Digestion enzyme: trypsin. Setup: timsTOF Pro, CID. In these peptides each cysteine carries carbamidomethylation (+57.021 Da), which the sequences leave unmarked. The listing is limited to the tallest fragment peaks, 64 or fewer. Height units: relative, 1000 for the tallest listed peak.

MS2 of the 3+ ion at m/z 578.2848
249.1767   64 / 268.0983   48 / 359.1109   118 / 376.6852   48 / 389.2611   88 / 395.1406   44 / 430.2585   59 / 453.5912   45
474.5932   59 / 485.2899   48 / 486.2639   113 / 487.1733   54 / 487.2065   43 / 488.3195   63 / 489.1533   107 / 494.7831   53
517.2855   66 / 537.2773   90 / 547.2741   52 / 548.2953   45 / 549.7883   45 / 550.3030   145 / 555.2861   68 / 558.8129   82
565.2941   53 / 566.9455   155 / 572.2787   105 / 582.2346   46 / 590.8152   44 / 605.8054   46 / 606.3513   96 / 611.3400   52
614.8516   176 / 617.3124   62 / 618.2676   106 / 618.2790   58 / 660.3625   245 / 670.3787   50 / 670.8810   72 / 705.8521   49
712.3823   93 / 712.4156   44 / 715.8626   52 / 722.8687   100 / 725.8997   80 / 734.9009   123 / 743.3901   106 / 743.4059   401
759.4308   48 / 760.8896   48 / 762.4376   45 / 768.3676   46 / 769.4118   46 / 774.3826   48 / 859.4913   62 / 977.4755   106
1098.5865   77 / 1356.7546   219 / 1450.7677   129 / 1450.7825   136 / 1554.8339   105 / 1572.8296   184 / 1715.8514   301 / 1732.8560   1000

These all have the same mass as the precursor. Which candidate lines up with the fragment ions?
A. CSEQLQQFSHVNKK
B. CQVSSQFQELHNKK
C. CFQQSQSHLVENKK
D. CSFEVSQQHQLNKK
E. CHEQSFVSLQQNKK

Option A: CSEQLQQFSHVNKK. Ion matches (b and y): 7 for A, 2 for B, 1 for C, 3 for D and 1 for E.

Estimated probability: 99%
Peak annotations: 1732.8560 parent, 1356.7546 y11, 1572.8296 y13, 614.8516 y10²⁺, 734.9009 y12-NH3²⁺, 359.1109 b3-H2O, 618.2676 b5, 743.3901 y12²⁺, 1554.8339 y13-H2O, 572.2787 parent-H2O³⁺, 389.2611 y3, 1098.5865 y9-NH3, 670.8810 y11-NH3²⁺ iso1, 488.3195 y4, 859.4913 y7, 487.1733 b4-H2O, 670.3787 y11-NH3²⁺, 549.7883 y9-NH3²⁺, 712.4156 y6